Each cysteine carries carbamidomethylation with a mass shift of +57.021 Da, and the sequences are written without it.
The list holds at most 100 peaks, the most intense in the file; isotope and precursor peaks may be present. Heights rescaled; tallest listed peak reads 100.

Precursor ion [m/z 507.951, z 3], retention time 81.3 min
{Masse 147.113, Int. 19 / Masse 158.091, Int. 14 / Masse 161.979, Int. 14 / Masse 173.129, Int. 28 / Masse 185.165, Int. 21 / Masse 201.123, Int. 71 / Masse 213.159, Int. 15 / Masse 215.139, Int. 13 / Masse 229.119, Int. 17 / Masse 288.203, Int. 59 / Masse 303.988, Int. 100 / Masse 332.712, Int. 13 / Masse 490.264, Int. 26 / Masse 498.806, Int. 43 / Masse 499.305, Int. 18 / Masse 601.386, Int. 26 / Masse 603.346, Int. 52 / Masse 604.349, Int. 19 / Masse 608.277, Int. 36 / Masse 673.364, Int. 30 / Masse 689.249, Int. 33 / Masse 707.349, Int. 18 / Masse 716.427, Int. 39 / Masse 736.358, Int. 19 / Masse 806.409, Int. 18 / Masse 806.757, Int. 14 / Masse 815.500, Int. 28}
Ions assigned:
* 288.203 = y2 +IR
* 490.264 = y4 +SD
* 603.346 = y5 +L
* 716.427 = y6 +L
* 815.500 = y7 +V
* 608.277 = b6
* 707.349 = b7 +V
* 806.409 = b8 +V
* 158.091 = y1-17
* 498.806 = y9-17^2
* 173.129 = internal LS-28
* 185.165 = internal VL-28
* 201.123 = internal LS
* 213.159 = internal VL
* 229.119 = internal DI
* 499.305 = y9-17^2 iso1
* 604.349 = y5 iso1
Proposed peptide: AGHDQVVVLLSDIR (probable)
Modified residues: none
Molecular formula: C66H112N20O21
Calculated mass: 1520.8311 Da
Share of listed intensity explained: 65%
Backbone bonds with an ion: 6 of 13
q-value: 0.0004
Observed mass: 1520.831 Da
Residues whose order the peaks leave open: A1-V6, S11-D12, I13-R14

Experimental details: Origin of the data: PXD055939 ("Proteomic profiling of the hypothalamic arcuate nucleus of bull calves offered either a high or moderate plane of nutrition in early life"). Derived from Bos taurus. Conditions of this sample: material: hypothalamic arcuate nucleus. The protein sample was treated with trypsin for digestion. Tandem mass spectra were obtained on Q Exactive HF by means of HCD fragmentation.